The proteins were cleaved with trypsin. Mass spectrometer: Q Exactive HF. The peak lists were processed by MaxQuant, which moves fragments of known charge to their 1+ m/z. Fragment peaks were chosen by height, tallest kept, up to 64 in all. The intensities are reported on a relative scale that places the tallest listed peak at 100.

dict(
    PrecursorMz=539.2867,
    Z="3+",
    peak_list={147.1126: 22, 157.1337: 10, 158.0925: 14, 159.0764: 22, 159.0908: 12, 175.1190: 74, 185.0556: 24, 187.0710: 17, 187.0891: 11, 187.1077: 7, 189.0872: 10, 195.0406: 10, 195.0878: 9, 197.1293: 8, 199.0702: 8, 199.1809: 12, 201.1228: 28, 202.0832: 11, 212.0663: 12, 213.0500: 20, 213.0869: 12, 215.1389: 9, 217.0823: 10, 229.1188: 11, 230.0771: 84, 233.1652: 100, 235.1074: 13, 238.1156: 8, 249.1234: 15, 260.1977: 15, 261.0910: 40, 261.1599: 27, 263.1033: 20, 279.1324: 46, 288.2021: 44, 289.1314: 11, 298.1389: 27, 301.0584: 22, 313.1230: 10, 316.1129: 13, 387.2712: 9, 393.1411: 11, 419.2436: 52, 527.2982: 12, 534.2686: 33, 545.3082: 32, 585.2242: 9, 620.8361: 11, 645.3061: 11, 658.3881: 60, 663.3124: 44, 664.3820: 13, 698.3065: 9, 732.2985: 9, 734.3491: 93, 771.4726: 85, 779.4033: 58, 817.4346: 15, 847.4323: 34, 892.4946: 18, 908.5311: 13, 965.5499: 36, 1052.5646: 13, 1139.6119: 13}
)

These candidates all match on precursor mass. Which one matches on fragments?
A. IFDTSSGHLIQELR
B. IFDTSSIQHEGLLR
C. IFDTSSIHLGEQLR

IFDTSSGHLIQELR (A).

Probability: 99%
Annotated peaks: y1-NH3 = 158.0925 | y1 = 175.1190 | a2 = 233.1652 | b2 = 261.1599 | y2 = 288.2021 | y4-H2O = 527.2982 | y4 = 545.3082 | y11^2+ = 620.8361 | y5 = 658.3881 | y6 = 771.4726 | y7 = 908.5311 | y8 = 965.5499 | y10 = 1139.6119